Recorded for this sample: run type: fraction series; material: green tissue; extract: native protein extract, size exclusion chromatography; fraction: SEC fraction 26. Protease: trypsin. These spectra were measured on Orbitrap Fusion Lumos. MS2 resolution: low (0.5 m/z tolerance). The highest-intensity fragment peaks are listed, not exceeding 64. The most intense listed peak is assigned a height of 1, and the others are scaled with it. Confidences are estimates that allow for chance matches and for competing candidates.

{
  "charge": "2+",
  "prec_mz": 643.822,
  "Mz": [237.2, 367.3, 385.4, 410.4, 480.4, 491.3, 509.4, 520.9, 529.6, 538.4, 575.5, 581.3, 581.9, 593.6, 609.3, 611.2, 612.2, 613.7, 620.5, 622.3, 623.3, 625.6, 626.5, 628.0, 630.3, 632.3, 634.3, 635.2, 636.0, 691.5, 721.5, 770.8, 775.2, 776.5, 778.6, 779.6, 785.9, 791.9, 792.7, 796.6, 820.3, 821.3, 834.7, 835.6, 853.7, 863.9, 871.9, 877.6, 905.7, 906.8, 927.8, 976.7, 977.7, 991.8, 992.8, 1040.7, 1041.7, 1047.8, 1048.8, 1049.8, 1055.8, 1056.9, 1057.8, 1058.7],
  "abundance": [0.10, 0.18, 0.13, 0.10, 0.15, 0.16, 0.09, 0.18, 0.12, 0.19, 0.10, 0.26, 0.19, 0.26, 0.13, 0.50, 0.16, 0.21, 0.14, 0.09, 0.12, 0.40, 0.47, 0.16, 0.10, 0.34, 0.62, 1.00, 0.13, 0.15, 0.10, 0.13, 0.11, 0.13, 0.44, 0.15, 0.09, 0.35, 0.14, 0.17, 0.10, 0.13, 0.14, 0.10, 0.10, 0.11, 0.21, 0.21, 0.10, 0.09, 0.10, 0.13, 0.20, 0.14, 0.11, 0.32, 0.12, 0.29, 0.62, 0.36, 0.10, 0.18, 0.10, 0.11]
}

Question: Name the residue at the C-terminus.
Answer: Arginine (R).

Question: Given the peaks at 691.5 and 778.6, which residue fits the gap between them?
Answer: Gap 87.1: serine (S), residue mass 87.0.

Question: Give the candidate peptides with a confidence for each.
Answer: VFYVSAEGTASR
Posterior probability: 99%

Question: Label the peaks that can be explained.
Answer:
620.5  y6+
691.5  y7+ +A
778.6  y8+ +S
877.6  y9+ +V
1040.7  y10+ +Y
520.9  y10++
410.4  b3+ +VFY
509.4  b4+ +V
796.6  b7+ +SAE
853.7  b8+ +G
491.3  y5+ or b4-H2O+
635.2  p-H2O++
779.6  y8+ isotope
1041.7  y10+ isotope

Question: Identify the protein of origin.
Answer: UBX domain-containing protein (SELMODRAFT_28301, D8T893), residues 4 to 15.

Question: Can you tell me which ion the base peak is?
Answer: The ion p-H2O++ accounts for m/z 635.2: the whole peptide after loss of water.

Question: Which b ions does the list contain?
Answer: b3, b4, b7 and b8.

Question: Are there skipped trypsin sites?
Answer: Count: 0.